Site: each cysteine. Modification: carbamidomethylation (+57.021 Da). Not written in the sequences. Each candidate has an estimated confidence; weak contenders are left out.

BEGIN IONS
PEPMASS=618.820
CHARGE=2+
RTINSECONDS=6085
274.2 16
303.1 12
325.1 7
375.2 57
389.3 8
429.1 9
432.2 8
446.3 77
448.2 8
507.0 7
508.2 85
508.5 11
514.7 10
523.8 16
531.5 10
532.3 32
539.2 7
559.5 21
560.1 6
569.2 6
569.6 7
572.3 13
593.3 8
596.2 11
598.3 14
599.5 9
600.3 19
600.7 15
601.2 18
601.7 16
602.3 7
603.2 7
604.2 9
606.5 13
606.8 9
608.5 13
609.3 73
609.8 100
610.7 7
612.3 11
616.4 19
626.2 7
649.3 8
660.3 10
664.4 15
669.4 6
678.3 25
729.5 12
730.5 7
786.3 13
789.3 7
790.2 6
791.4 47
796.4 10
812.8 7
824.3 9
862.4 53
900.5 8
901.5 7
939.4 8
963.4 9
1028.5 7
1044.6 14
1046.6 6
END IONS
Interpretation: [+42.0106]-MYNGIGLATVR
P(correct): 99%
Chemical formula: C54H89N15O16S; Explained intensity: 58%; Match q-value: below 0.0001; Protein match: CWF21 domain-containing protein (AB1Y20_021034, A0AB34JK63); Protein positions: 1-11; Stretches of unproven order: V10-R11
Explained peaks:
* 274.2 = y2
* 375.2 = y3
* 446.3 = y4
* 508.2 = b4
* 532.3 = y10++
* 559.5 = y5
* 593.3 = a5
* 598.3 = y6-H2O
* 603.2 = b5-H2O
* 604.2 = b5-NH3
* 609.8 = p-H2O++
* 616.4 = y6
* 660.3 = b6-H2O
* 678.3 = b6
* 729.5 = y7
* 730.5 = y7 isotope
* 786.3 = y8
* 791.4 = b7
* 862.4 = b8
* 900.5 = y9
* 963.4 = b9
* 1044.6 = b10-H2O
* 1046.6 = y10-NH3

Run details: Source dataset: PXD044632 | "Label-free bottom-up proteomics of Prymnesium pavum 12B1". The biological material was derived from Prymnesium parvum. Experimental condition: strain: 12B1; material: lyophilized cell pellet; extract: tryptic peptides (urea/SDS lysate). Digestion protease: trypsin. Instrument: Orbitrap Fusion (fragmentation by CID). Fragment masses are of low resolution, good to about 0.5 m/z.